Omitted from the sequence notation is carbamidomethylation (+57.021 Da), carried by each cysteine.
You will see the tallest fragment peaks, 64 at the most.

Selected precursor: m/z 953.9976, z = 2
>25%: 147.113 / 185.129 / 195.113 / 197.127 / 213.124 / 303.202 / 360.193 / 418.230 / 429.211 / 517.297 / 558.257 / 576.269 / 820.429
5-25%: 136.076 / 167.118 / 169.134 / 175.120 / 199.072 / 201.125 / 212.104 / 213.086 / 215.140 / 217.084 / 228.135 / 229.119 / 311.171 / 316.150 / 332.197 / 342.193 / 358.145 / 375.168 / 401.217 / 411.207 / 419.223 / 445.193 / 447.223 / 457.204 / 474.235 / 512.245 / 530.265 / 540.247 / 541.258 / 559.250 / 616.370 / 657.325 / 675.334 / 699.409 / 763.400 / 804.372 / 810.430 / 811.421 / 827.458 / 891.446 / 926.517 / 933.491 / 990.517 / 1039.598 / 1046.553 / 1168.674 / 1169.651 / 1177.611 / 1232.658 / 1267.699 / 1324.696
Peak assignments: 147.11 y1, 185.13 a2, 195.11 b2-H2O, 201.13 internal EV-CO, 213.12 b2, 228.14 internal VQ, 229.12 internal EV, 303.20 y3, 316.15 internal SEV, 332.20 a3, 360.19 b3, 375.17 internal VQM(ox), 418.23 y4, 429.21 b4-H2O, 445.19 internal SEVE, 447.22 b4, 474.24 internal VQM(ox)V, 517.30 y5, 558.26 b5-H2O, 576.27 b5, 616.37 y6, 657.33 b6-H2O, 675.33 b6, 763.40 y7, 804.37 b7, 827.46 y8-CH4SO, 990.52 y9, 1232.66 y11
What it could be:
  (ac)-LGFSEVELVQM(ox)VVDGVK	fairly confident, 90%
Modified residues: acetylation on the N-terminus and oxidation on M11
Molecular formula: C85H139N19O28S
Monoisotopic mass: 1905.9758 Da
Precursor mass error: +2.6 ppm
Matched intensity: 58%
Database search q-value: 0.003
Protein: Creatine kinase B-type (Ckb, Q04447)
Species: Mus musculus
Residues the ladder does not order: L1-G2, V9-Q10, G15-V16

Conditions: Taxonomy: Mus musculus. Peptides were generated by digestion with trypsin. Instrument: LTQ Orbitrap Velos, HCD.